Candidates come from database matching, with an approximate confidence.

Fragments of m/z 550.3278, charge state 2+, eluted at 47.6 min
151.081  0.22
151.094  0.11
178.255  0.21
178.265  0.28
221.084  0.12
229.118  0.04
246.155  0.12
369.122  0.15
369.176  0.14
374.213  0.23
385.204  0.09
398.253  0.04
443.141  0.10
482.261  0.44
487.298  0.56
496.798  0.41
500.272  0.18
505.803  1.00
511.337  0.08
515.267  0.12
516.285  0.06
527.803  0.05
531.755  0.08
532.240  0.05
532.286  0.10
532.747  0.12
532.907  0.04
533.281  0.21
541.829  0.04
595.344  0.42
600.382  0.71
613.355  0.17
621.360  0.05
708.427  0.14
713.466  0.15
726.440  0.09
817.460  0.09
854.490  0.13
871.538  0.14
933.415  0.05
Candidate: EVSAIIIQRA
ID confidence: firm, 99%
Modified residues: none; Calculated mass: 1098.6397 Da; Backbone bonds with an ion: 7 of 9; Protein: Sodium channel protein type 2 subunit alpha (SCN2A, Q99250); Organism: Homo sapiens; Residues the ladder does not order: E1-V2, S3-A4
Explained peaks: y2 at 246.16 | y3 at 374.21 | y4 at 487.30 | y5 at 600.38 | y6 at 713.47 | y8 at 871.54 | b2 at 229.12 | b5 at 500.27 | b6 at 613.36 | b7 at 726.44 | b8 at 854.49 | b9(2+) at 505.80 | b4-H2O at 369.18 | b5-H2O at 482.26 | b6-H2O at 595.34 | b7-H2O at 708.43 | b9-H2O(2+) at 496.80 | internal IQR at 398.25 | internal IIQR at 511.34

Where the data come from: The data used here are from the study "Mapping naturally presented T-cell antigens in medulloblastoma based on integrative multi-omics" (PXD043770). Biological source: Homo sapiens. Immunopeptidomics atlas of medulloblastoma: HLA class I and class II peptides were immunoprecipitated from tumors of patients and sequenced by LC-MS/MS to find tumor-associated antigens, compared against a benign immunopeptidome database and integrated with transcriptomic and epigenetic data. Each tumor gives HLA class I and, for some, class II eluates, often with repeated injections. The sample: material: brain tumor tissue; clinical group: medulloblastoma; extract: HLA class I immunoprecipitation (W6/32). The experiment did not involve protease digestion of the sample. The peptide ions were fragmented by CID; the mass spectrometer was Orbitrap Fusion Lumos.